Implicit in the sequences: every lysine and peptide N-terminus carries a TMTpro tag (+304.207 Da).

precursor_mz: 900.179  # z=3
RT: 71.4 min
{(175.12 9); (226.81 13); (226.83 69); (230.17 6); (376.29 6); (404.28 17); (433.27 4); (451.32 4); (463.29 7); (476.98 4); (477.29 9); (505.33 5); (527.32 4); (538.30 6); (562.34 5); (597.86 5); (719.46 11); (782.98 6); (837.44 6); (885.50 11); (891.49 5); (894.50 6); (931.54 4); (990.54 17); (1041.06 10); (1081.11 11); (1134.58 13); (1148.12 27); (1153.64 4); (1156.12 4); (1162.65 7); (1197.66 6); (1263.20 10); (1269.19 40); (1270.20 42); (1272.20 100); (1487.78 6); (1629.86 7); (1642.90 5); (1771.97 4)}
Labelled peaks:
175.12  y1 +R
538.30  y4 +YIS
837.44  y7 +AVE
1134.58  y10 +PAE
990.54  y18^2
1041.06  y19^2 +T
1148.12  y21^2 +TI
404.28  b1 +V
505.33  b2 +T
719.46  b4 +IT
477.29  b6^2 +PH
562.34  b8^2 +VA
597.86  b9^2 +A
782.98  b12^2 +ITR
931.54  b15^2 +PAE
1081.11  b18^2 +AVE
1162.65  b19^2 +Y
1487.78  y13-NH3
1629.86  y15-NH3
1153.64  b19-H2O^2
376.29  a1
894.50  precursor-NH3^3
Putative peptide: VTITPHVAAITRPAEAVEYISR
Assignment confidence: very strong, 99%
Monoisotopic mass: 2697.5138 Da; Backbone bonds with an ion: 12 of 21; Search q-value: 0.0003; Neutral mass: 2697.515 Da

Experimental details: The digest was prepared with trypsin. For these measurements the instrument was Orbitrap Fusion Lumos.